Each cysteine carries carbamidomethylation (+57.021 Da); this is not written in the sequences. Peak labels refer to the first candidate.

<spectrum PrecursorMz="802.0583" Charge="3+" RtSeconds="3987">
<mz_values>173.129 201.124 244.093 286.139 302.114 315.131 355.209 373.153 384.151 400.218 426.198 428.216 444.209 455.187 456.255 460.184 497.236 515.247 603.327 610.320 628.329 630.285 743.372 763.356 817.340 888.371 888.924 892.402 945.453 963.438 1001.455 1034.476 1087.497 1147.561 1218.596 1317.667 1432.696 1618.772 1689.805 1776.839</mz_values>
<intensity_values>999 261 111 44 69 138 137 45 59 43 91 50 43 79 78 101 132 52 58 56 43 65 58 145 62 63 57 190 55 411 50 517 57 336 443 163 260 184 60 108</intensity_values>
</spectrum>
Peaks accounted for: 173.13 a2, 201.12 b2, 244.09 internal GDA, 286.14 internal DVA, 302.11 internal WD, 315.13 internal GDAA, 355.21 y3, 373.15 internal AWD, 426.20 b5-H2O, 444.21 b5, 456.26 y4, 460.18 internal SAWD, 497.24 b6-H2O, 515.25 b6, 603.33 y5, 610.32 b7-H2O, 628.33 b7, 763.36 y6, 888.92 y16^2+, 892.40 y7, 963.44 y8, 1034.48 y9, 1087.50 b11, 1147.56 y10, 1218.60 y11, 1317.67 y12, 1432.70 y13, 1618.77 y14, 1689.81 y15, 1776.84 y16
Likeliest peptide: TVGDAALSAWDVALAAECFTHAK (confidence 99%)
Formula: C106H162N28O34S
Calculated mass: 2403.1529 Da
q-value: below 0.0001
Taxon: Gibberella zeae
Measured neutral mass: 2403.153 Da
Stretches of unproven order: T1-V2, G3-A5, H21-K23

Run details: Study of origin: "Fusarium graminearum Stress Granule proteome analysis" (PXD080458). In terms of species, the sample is from Fusarium graminearum. Experimental condition: extract: stress granule-enriched fraction. The digesting enzyme was trypsin. What were the spectra measured on? Q Exactive.